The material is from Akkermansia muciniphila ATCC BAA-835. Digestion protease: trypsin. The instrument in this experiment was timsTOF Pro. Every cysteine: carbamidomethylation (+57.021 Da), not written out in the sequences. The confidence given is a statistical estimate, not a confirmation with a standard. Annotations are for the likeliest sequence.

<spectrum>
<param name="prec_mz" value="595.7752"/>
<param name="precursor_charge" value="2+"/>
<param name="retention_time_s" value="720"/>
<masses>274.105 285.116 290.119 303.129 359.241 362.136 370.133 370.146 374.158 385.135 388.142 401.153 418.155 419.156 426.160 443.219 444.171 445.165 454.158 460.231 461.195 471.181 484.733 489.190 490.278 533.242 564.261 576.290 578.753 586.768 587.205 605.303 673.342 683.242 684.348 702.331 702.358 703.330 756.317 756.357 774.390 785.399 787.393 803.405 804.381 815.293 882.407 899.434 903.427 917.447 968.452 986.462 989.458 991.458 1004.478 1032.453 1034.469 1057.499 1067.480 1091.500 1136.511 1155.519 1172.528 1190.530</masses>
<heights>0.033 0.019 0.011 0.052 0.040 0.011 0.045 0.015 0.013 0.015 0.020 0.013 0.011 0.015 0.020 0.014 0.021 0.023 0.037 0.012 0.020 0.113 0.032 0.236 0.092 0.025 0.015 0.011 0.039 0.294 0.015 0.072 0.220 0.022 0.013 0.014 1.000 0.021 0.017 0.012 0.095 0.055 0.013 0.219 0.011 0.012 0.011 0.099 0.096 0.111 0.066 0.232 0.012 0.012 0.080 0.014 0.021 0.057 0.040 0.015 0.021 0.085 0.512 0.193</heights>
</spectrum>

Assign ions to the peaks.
{"274.105": "b3", "285.116": "int SNT-H2O", "303.129": "int SNT", "359.241": "y3", "370.133": "b4-H2O", "388.142": "b4", "461.195": "a5", "471.181": "b5-H2O", "489.190": "b5", "490.278": "y4", "586.768": "parent-H2O++", "605.303": "y5", "684.348": "y6-H2O", "702.358": "y6", "785.399": "y7-H2O", "803.405": "y7", "815.293": "b8-NH3", "899.434": "y8-H2O", "917.447": "y8", "986.462": "y9-H2O", "1004.478": "y9", "1057.499": "y10-H2O"}

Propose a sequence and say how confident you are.
DASNTPDMAIR - secure, 99%
Probably co-isolated: TGMETPACGLR/2 at m/z 596.77, with b4 419.156, y5 576.290, y6 673.342, y7 774.390, y8 903.427, y9 1034.469, y10 1091.500